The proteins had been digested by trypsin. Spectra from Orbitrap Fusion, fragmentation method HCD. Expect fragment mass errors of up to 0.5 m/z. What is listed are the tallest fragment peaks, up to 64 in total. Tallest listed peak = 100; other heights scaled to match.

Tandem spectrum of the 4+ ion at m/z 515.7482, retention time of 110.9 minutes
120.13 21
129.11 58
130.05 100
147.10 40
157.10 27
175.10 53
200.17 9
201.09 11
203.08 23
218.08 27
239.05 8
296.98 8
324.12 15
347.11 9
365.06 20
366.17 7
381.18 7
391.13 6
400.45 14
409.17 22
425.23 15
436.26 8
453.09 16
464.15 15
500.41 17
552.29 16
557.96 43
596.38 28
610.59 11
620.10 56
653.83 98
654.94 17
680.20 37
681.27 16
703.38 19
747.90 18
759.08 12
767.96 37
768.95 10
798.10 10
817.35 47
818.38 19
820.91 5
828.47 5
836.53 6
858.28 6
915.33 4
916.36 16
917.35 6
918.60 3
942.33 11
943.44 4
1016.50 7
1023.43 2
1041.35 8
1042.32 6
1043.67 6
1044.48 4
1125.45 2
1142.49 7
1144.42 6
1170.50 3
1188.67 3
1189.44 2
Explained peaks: 120.13: F immonium | 129.11: y1-H2O | 147.10: y1 | 175.10: a2 | 200.17: y2-H2O | 201.09: y2-NH3 | 203.08: b2 | 218.08: y2 | 347.11: y3-H2O | 365.06: y3 | 366.17: y3 isotope | 409.17: y7++ | 436.26: y11+++ | 464.15: y4 | 557.96: y14+++ | 596.38: y10++ | 620.10: y16+++ | 653.83: y11++ or y17+++ | 680.20: y6 | 681.27: y6 isotope | 703.38: y12++ | 767.96: y13++ | 817.35: y7 | 818.38: y7 isotope | 836.53: y14++ | 916.36: y8 | 917.35: y8 isotope | 1016.50: b9 | 1144.42: b10
Assignment: TTGEHEVS[Formyl]FQVHSEVFAK (prob. 0.90)
Modifications: formylation on S8 | Elemental formula: C91H134N24O31 | Share of listed intensity explained: 65% | Cleavages seen: 14 of 17 | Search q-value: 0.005 | Order taken from the database: G3-E4, S13-E14